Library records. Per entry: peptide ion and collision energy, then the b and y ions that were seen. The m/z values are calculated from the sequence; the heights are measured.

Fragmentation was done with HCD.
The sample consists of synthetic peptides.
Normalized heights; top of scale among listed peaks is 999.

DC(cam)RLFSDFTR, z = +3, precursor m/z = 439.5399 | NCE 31
[175.119,320] y1+
[212.121,20] y3++
[216.587,110] b3++
[273.129,20] b4++
[276.065,20] b2+
[276.167,290] y2+
[423.235,869] y3+
[432.166,629] b3+
[521.277,150] y8++
[538.262,529] y4+
[545.250,330] b4+
[601.293,130] y9++
[625.294,999] y5+
[692.318,130] b5+
[772.362,170] y6+
[885.446,20] y7+
[894.377,80] b7+

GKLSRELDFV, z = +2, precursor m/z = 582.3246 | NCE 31
[118.086,180] y1+
[186.124,649] b2+
[265.155,529] y2+
[299.208,150] b3+
[380.182,50] y3+
[392.737,50] b7++
[450.251,859] b8++
[523.785,629] b9++
[542.341,40] b5+
[553.814,80] y9++
[671.383,90] b6+
[778.409,70] y6+
[784.468,260] b7+
[865.441,569] y7+
[899.495,969] b8+
[978.525,999] y8+
[1046.563,320] b9+

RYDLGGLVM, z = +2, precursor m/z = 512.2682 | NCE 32
[150.058,360] y1+
[249.127,130] y2+
[303.156,20] b5++
[331.666,20] b6++
[435.199,40] b3+
[548.283,20] b4+
[605.304,20] b5+
[662.326,470] b6+
[775.410,999] b7+
[874.478,300] b8+

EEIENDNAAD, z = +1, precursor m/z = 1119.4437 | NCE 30
[259.092,999] b2+
[372.177,370] b3+
[730.289,330] b6+
[844.332,120] b7+
[915.369,300] b8+

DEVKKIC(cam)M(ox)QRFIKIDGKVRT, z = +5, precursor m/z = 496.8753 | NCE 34
[120.066,130] y1+
[245.077,350] b2+
[252.169,50] y4++
[276.167,70] y2+
[280.679,999] y5++
[338.193,60] y6++
[344.145,10] b3+
[357.213,30] b6++
[375.235,480] y3+
[394.735,50] y7++
[458.782,30] y8++
[503.330,20] y4+
[536.640,20] y13+++
[560.352,290] y5+
[564.969,20] b13+++
[588.859,10] y10++
[589.983,60] y14+++
[600.335,30] b5+
[602.664,10] b14+++
[627.678,80] y15+++
[641.006,70] b15+++
[670.376,160] y16+++
[675.378,130] y6+
[713.075,20] y17+++
[713.419,40] b6+
[782.902,30] b12++
[788.462,30] y7+
[846.950,10] b13++
[884.471,10] y14++

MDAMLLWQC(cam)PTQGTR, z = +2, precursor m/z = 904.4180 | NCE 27
[175.119,30] y1+
[247.075,70] b2+
[318.112,410] b3+
[333.188,100] y3+
[449.152,140] b4+
[461.247,30] y4+
[562.236,160] b5+
[567.261,30] y9++
[623.803,30] y10++
[659.347,360] y6+
[675.320,110] b6+
[680.346,10] y11++
[819.378,529] y7+
[861.400,70] b7+
[947.436,559] y8+
[989.458,30] b8+
[1133.516,999] y9+
[1149.489,20] b9+
[1246.600,480] y10+
[1359.684,160] y11+
[1490.724,30] y12+

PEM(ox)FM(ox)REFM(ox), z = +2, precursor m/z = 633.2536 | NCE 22
[166.053,709] y1+
[227.103,789] b2+
[313.122,390] y2+
[374.138,529] b3+
[412.675,40] b6++
[442.164,50] y3+
[477.196,170] b7++
[520.206,250] y7++
[521.206,120] b4+
[550.731,999] b8++
[584.727,250] y8++
[598.265,250] y4+
[668.242,120] b5+
[745.301,220] y5+
[824.343,70] b6+
[892.369,609] y6+
[953.386,330] b7+
[1039.405,799] y7+
[1100.454,519] b8+
[1168.447,290] y8+

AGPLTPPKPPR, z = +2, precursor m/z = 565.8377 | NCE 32
[129.066,10] b2+
[175.119,30] y1+
[226.119,130] b3+
[272.172,10] y2+
[297.690,20] y5++
[339.203,30] b4+
[346.216,250] y6++
[369.224,110] y3+
[396.740,60] y7++
[440.250,100] b5+
[497.319,10] y4+
[501.808,150] y9++
[530.319,60] y10++
[594.372,100] y5+
[691.425,999] y6+
[792.473,190] y7+
[905.557,40] y8+

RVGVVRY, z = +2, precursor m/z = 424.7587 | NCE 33
[182.081,290] y1+
[256.171,80] b5++
[313.198,110] b3+
[334.222,569] b6++
[338.182,60] y2+
[412.267,999] b4+
[437.251,60] y3+
[511.335,719] b5+
[536.319,50] y4+
[593.341,629] y5+
[692.409,509] y6+

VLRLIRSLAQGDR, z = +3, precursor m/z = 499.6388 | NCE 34
[175.119,999] y1+
[213.160,90] b2+
[238.117,20] y4++
[273.635,20] y5++
[290.146,20] y2+
[347.167,150] y3+
[369.261,90] b3+
[376.269,240] b6++
[419.785,70] b7++
[451.744,50] y8++
[475.226,220] y4+
[476.327,50] b8++
[482.345,40] b4+
[508.286,110] y9++
[511.845,130] b9++
[546.263,340] y5+
[564.828,300] y10++
[575.875,110] b10++
[595.429,40] b5+
[604.385,80] b11++
[659.347,80] y6+
[661.899,829] b12++
[746.379,120] y7+

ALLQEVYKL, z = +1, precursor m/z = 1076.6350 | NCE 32
[185.128,210] b2+
[260.197,300] y2+
[298.213,200] b3+
[423.260,280] y3+
[426.271,190] b4+
[522.329,180] y4+
[555.314,999] b5+
[651.371,180] y5+
[654.382,430] b6+
[779.430,110] y6+
[817.445,130] b7+
[892.514,120] y7+

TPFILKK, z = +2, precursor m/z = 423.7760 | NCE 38
[147.113,999] y1+
[199.108,300] b2+
[275.208,779] y2+
[324.726,10] y5++
[346.176,280] b3+
[373.252,320] y6++
[388.292,599] y3+
[459.260,70] b4+
[501.376,509] y4+
[572.344,80] b5+
[648.444,799] y5+
[745.497,120] y6+